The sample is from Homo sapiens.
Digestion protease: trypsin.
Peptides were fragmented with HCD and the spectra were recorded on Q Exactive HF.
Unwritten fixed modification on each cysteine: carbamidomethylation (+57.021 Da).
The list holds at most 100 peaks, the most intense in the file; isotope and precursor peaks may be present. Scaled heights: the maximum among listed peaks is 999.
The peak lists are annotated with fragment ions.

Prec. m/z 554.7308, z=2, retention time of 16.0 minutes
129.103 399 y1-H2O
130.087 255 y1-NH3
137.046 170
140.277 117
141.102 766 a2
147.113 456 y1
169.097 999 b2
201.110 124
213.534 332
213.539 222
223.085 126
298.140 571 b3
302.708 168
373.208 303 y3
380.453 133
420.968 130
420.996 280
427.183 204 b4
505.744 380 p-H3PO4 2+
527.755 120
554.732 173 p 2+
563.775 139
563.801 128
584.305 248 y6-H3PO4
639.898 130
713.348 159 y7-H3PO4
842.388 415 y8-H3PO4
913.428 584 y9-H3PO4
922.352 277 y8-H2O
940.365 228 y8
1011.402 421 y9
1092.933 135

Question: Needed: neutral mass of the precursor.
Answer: The neutral mass is 1107.447 Da, from (m/z − 1.00728) × 2.

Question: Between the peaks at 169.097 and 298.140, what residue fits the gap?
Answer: Delta = 129.043; match: glutamate (E) (residue mass 129.043).

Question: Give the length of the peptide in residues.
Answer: It has 10 residues.

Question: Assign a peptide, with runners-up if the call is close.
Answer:
- PAEEAAS(ph)PEK - 0.99

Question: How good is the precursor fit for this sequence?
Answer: The calculated m/z equals 554.7315; accordingly, the error equals -1.3 ppm.

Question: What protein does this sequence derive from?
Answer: Neurofilament heavy polypeptide (NEFH, P12036), residues 505 to 514.

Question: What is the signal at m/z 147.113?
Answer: The peak at m/z 147.113 is the ion y1, which here means the last residue (K), charge 1+.